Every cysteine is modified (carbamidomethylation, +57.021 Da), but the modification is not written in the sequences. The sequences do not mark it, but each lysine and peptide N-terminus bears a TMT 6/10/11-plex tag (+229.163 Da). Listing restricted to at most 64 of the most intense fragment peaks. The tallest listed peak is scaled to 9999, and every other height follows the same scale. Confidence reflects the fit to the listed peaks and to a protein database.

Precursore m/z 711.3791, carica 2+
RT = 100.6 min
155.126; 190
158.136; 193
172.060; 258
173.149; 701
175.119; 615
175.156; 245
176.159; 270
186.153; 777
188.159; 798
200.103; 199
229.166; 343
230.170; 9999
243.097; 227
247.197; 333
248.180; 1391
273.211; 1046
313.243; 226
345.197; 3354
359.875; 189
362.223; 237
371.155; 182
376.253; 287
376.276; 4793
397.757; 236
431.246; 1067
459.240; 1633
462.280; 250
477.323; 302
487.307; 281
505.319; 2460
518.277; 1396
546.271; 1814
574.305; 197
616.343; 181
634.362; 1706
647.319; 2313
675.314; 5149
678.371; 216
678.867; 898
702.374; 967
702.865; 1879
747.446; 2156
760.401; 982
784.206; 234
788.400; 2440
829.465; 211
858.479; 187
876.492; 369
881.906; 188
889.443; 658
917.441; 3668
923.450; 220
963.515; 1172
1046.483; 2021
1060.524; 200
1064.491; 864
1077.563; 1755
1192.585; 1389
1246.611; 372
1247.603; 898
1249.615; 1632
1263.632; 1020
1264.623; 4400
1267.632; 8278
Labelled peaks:
  376.276 y1 +K
  505.319 y2 +E
  634.362 y3 +E
  747.446 y4 +L
  876.492 y5 +E
  963.515 y6 +S
  1077.563 y7 +N
  345.197 b1 +D
  459.240 b2 +N
  546.271 b3 +S
  675.314 b4 +E
  788.400 b5 +L
  917.441 b6 +E
  1046.483 b7 +E
  487.307 y2-H2O
  858.479 y5-H2O
  431.246 a2
  518.277 a3
  647.319 a4
  760.401 a5
  889.443 a6
  702.374 prec-H2O++
  702.865 prec-NH3++
  230.170 whole tag
Sequence: DNSELEEK [secure]
PTMs: only the fixed ones
Calculated monoisotopic mass: 1420.7451 Da
Precursor mass error: -1.0 ppm
Bond coverage: 7 of 7
Source protein: DNA repair protein RAD50 (RAD50, Q92878)
Residues: 285-292
Organism: Homo sapiens
Precursor neutral mass: 1420.744 Da
Residues the ladder does not order: none

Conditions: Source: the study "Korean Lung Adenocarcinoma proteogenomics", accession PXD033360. The sample under study is from Homo sapiens. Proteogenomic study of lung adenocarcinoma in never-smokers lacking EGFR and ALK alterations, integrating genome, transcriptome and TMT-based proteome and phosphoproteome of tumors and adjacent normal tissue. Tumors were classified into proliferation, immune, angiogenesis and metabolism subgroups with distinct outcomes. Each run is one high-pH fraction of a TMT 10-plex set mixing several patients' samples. The sample: material: lung tissue; clinical group: never-smoker lung adenocarcinoma without EGFR or ALK alteration; extract: tryptic peptides, high-pH reversed-phase fraction, global proteome; fraction: 1. The proteins had been digested by trypsin. Spectra were acquired by HCD fragmentation; the instrument was Q Exactive.